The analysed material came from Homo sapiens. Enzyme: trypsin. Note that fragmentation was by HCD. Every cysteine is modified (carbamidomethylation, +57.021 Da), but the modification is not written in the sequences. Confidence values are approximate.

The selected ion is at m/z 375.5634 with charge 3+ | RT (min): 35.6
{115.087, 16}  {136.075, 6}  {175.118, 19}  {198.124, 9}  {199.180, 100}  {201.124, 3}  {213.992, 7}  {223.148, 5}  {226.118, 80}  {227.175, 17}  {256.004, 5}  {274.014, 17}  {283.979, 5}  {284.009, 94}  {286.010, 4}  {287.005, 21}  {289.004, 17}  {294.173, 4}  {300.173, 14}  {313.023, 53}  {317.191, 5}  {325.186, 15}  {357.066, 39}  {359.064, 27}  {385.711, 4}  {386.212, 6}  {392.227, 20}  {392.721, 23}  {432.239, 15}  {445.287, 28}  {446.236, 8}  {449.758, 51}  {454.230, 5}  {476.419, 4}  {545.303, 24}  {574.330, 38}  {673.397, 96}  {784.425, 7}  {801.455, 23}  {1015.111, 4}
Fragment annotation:
199.180  a2
673.397  y6
226.118  internal-PQ
449.758  y8^2
574.330  y5
445.287  y4
392.721  y7-17^2
801.455  y7
392.227  y7-18^2
227.175  b2
325.186  internal-PQV
300.173  y8^3
198.124  internal-PQ-28
784.425  y7-17
454.230  internal-PQVE
223.148  y4^2
Assignment: LLPQVEAARK (99%)
PTMs: none | Elemental formula: C50H89N15O14 | Error: -2.6 ppm | Backbone bonds with an ion: 5 of 9 | From protein: Centrosomal AT-AC splicing factor (CENATAC, Q86UT8)